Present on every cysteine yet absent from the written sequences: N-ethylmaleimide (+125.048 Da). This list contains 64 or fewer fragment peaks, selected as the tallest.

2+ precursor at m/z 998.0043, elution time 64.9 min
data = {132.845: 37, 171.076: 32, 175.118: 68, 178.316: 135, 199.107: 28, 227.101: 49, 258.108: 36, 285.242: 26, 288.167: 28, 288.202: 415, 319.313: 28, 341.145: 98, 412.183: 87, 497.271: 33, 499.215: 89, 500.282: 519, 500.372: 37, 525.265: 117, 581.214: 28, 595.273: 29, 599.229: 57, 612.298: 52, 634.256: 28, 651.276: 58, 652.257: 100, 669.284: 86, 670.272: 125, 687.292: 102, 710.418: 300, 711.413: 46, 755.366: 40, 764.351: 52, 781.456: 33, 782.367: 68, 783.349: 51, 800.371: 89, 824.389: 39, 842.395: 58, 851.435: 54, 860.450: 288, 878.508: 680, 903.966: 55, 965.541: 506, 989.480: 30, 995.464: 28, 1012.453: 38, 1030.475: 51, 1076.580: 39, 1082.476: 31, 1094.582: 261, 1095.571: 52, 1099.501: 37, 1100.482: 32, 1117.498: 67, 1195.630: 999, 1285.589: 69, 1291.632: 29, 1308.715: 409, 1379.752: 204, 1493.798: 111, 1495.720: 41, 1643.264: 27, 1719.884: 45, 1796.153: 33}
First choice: STSPENAITESPAPIPDIR (prob. 0.99)
Calculated mass: 1993.9956 Da; Precursor mass error: -0.8 ppm; Matched intensity: 84%; Cleavages seen: 14 of 18; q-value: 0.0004; Observed mass: 1993.994 Da; Residues the ladder does not order: S1-T2, P4-E5, P14-I15, P16-D17
Annotated peaks: [(175.12, "y1+"), (288.20, "y2+"), (500.28, "y4+"), (710.42, "y6+"), (781.46, "y7+"), (878.51, "y8+"), (965.54, "y9+"), (1094.58, "y10+"), (1195.63, "y11+"), (1308.72, "y12+"), (1379.75, "y13+"), (1493.80, "y14+"), (1719.88, "y16+"), (860.45, "y16++"), (903.97, "y17++"), (687.29, "b7+"), (800.37, "b8+"), (1030.48, "b10+"), (1117.50, "b11+"), (1285.59, "b13+"), (1495.72, "b15+"), (1076.58, "y10-H2O+"), (851.44, "y16-H2O++"), (171.08, "b2-H2O+"), (258.11, "b3-H2O+"), (599.23, "b6-NH3+"), (669.28, "b7-H2O+"), (670.27, "b7-NH3+"), (782.37, "b8-H2O+"), (783.35, "b8-NH3+"), (1012.45, "b10-H2O+"), (1100.48, "b11-NH3+"), (199.11, "int(PE-CO)"), (227.10, "int(PE)"), (341.15, "int(PEN)"), (412.18, "int(PENA)"), (525.27, "int(PENAI)")]

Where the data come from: The study's record names Yarrowia lipolytica and Rhodotorula toruloides. Protein cleavage by trypsin. How were the ions fragmented? By HCD.